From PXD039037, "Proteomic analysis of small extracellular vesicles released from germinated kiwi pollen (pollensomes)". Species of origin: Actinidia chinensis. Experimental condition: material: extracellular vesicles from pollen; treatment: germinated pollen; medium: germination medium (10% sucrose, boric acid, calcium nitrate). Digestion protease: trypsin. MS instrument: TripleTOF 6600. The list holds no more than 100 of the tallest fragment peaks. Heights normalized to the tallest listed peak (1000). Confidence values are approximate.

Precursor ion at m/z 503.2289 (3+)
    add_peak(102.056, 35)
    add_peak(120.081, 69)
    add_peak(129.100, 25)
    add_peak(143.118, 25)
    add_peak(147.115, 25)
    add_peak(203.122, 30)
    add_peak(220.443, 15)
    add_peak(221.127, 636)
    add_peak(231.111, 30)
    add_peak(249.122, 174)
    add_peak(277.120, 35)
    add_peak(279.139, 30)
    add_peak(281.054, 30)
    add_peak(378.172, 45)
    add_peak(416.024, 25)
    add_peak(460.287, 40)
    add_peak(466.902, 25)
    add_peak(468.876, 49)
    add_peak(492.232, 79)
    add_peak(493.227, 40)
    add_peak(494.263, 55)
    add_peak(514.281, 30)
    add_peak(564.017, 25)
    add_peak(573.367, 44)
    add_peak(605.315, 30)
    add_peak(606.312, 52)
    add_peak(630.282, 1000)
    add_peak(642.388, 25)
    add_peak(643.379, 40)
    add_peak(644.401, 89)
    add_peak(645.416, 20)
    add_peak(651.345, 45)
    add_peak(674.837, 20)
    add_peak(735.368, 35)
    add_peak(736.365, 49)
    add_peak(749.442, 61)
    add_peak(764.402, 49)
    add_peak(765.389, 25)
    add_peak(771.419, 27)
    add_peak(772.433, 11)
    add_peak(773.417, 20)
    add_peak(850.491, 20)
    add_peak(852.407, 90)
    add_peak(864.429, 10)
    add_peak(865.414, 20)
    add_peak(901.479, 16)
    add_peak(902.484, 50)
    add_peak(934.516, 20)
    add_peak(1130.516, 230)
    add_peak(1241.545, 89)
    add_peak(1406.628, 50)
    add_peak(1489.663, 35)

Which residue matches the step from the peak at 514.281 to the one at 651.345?
Gap 137.064: histidine (H), residue mass 137.059.

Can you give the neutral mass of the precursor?
It is 1506.665 Da, since (m/z − 1.00728) × 3 gives that value.

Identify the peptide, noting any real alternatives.
TFEFMSNHGQGPR
Confidence: 99%

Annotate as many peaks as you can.
Imm-E	102.056
Imm-F	120.081
a2	221.127
b2-18	231.111
b2	249.122
FE internal	277.120
b3	378.172
y9^2+	492.232
y5	514.281
y11^2+	630.282
y6	651.345
y7	765.389
y8	852.407
y10	1130.516
y11-18	1241.545
y12	1406.628

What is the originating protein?
Choline kinase (CEY00_Acc16989, A0A2R6R9Z4), residues 80 to 92.

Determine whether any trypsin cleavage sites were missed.
Zero missed sites.

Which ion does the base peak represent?
The ion at m/z 630.282 is y11^2+, corresponding to the last 11 residues (EFMSNHGQGPR), charge 2+.